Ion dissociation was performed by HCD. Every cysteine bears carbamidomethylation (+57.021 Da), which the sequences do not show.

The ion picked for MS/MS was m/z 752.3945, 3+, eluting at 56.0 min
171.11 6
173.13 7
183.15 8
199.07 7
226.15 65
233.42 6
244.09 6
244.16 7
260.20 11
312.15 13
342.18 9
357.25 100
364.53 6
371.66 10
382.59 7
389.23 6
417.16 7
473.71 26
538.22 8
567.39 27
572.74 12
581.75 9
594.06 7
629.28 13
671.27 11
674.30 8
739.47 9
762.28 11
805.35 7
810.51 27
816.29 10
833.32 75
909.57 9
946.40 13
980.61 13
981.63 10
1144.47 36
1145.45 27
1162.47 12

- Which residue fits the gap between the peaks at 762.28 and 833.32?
  Observed difference: 71.04. Matching residue: alanine (A). Residue mass: 71.04.

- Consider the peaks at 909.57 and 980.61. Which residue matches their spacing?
  The difference is 71.04, which corresponds to alanine (A), residue mass 71.04.

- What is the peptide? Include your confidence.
  1. (+43.01)-RGTDECAIESIAVAATPIPKL	99%

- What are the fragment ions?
  internal-AV 171.11, internal-PK 226.15, y2 260.20, y3 357.25, b7^2 417.16, b8^2 473.71, b9^2 538.22, y5 567.39, b10-H2O^2 572.74, b10^2 581.75, b11-H2O^2 629.28, y7 739.47, b6 762.28, y8 810.51, b7-NH3 816.29, b7 833.32, y9 909.57, b8 946.40, y10 980.61, b10-H2O 1144.47, b10-NH3 1145.45, b10 1162.47